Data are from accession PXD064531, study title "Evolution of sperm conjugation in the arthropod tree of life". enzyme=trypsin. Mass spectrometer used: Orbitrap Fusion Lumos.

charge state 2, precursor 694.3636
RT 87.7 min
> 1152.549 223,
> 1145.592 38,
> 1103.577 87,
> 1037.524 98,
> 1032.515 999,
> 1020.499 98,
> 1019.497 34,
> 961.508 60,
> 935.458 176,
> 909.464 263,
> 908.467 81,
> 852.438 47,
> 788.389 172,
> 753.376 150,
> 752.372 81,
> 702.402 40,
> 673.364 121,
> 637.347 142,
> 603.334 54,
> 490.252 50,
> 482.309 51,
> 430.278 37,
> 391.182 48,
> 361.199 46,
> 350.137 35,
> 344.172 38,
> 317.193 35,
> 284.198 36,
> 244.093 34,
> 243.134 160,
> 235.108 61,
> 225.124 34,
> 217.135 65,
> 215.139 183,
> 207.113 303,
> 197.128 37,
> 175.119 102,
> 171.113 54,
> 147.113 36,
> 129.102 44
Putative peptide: ELIPFDNELAAR
Assignment confidence: firm, 99%
PTMs: none
Molecular formula: C62H98N16O20
Theoretical neutral mass: 1386.7143 Da
Precursor error: -1.2 ppm
Intensity explained: 47%
Backbone bonds with an ion: 8 of 11
Assignments: [(175.119, "y1"), (215.139, "a2"), (225.124, "b2-H2O"), (243.134, "b2"), (244.093, "int(NE)"), (317.193, "y3"), (430.278, "y4"), (673.364, "y6"), (788.389, "y7"), (935.458, "y8"), (1032.515, "y9"), (1145.592, "y10")]